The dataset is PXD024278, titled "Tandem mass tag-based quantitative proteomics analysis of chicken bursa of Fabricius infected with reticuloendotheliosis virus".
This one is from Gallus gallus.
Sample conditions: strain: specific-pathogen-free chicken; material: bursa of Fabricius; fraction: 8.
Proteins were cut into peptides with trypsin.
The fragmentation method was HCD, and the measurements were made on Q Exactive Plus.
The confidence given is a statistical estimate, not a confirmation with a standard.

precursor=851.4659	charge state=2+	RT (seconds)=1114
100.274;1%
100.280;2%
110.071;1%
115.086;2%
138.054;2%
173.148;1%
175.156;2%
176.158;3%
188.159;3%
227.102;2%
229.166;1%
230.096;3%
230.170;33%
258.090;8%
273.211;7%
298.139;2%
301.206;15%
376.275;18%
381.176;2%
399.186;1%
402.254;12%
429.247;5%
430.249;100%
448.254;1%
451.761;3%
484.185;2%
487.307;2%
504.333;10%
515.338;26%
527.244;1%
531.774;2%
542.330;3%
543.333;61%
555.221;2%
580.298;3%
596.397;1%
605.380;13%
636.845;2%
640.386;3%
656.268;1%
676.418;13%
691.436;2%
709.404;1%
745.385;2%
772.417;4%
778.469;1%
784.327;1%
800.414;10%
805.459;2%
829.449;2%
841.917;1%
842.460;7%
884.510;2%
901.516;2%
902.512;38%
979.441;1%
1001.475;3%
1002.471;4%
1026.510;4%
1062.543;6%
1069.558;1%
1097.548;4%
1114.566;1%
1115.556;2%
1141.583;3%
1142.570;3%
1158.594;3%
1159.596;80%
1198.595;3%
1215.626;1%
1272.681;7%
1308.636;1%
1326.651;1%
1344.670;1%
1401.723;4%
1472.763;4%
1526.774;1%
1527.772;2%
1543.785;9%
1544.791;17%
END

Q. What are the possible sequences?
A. [TMT6plex]-AEIPC[Carbamidomethyl]PEATQK[TMT6plex] (confident, 99%)

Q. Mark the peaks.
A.
- 227.10: PE internal
- 230.10: PC[Carbamidomethyl]-CO internal
- 230.17: intact tag
- 258.09: PC[Carbamidomethyl] internal
- 273.21: a1
- 298.14: PEA internal
- 301.21: b1
- 376.28: y1
- 399.19: PEAT internal
- 402.25: a2
- 430.25: b2
- 451.76: y6++
- 484.19: PC[Carbamidomethyl]PE internal
- 487.31: y2-NH3
- 504.33: y2
- 515.34: a3
- 527.24: PEATQ internal
- 531.77: y7++
- 543.33: b3
- 555.22: PC[Carbamidomethyl]PEA internal
- 580.30: y8++
- 605.38: y3
- 636.85: y9++
- 640.39: b4
- 656.27: PC[Carbamidomethyl]PEAT internal
- 676.42: y4
- 772.42: a5
- 800.41: b5
- 805.46: y5
- 842.46: precursor-H2O++
- 884.51: y6-H2O
- 902.51: y6
- 1026.51: b7
- 1062.54: y7
- 1069.56: a8
- 1097.55: b8
- 1141.58: y8-H2O
- 1142.57: y8-NH3
- 1159.60: y8
- 1198.60: b9
- 1272.68: y9
- 1308.64: b10-H2O
- 1326.65: b10
- 1401.72: y10

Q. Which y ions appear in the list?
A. y1, y2, y3, y4, y5, y6, y7, y8, y9 and y10.